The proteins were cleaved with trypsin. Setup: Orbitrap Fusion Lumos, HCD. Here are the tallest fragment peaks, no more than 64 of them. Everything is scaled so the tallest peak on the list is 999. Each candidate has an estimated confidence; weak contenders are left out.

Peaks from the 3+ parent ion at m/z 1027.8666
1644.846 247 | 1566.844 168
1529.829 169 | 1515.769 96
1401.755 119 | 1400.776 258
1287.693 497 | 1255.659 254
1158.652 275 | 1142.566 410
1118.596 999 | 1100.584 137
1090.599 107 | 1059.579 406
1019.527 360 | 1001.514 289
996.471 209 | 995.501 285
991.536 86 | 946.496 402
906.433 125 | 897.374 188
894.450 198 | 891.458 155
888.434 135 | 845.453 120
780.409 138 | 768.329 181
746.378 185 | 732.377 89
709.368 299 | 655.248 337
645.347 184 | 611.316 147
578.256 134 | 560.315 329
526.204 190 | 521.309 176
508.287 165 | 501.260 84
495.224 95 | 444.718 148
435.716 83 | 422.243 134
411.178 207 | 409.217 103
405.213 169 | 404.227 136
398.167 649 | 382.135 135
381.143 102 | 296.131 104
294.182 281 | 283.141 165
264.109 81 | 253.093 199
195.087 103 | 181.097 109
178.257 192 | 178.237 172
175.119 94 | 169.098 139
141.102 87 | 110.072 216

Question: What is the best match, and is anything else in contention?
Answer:
* GHTIVHSSSLVPANDPTLLFTNAGMVQFK (99%)

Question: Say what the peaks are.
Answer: [(294.182, "y2"), (422.243, "y3"), (521.309, "y4"), (709.368, "y6"), (780.409, "y7"), (894.450, "y8"), (995.501, "y9"), (1142.566, "y10"), (1255.659, "y11"), (1566.844, "y14"), (195.087, "b2"), (296.131, "b3"), (409.217, "b4"), (508.287, "b5"), (645.347, "b6"), (732.377, "b7"), (906.433, "b9"), (1019.527, "b10"), (1118.596, "b11"), (1515.769, "b15"), (404.227, "y3-H2O"), (405.213, "y3-NH3"), (888.434, "b9-H2O"), (444.718, "b9-H2O^2"), (1001.514, "b10-H2O"), (501.260, "b10-H2O^2"), (1100.584, "b11-H2O"), (991.536, "a10"), (1090.599, "a11"), (141.102, "internal-PA-CO"), (169.098, "internal-PA"), (283.141, "internal-PAN"), (398.167, "internal-PAND"), (495.224, "internal-PANDP"), (110.072, "immonium H")]

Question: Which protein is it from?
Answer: Alanine--tRNA ligase (alaS, Q2RHZ3), residues 18 to 46; it is shared, with other genes numbering 1.

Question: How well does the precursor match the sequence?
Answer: Calc. m/z 1027.8657, error +0.9 ppm.

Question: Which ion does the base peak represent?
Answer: The signal at m/z 1118.596 corresponds to b11, namely the first 11 residues (GHTIVHSSSLV), charge 1+.

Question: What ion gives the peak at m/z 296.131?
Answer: m/z 296.131 is assigned as b3, that is, the first 3 residues (GHT), charge 1+.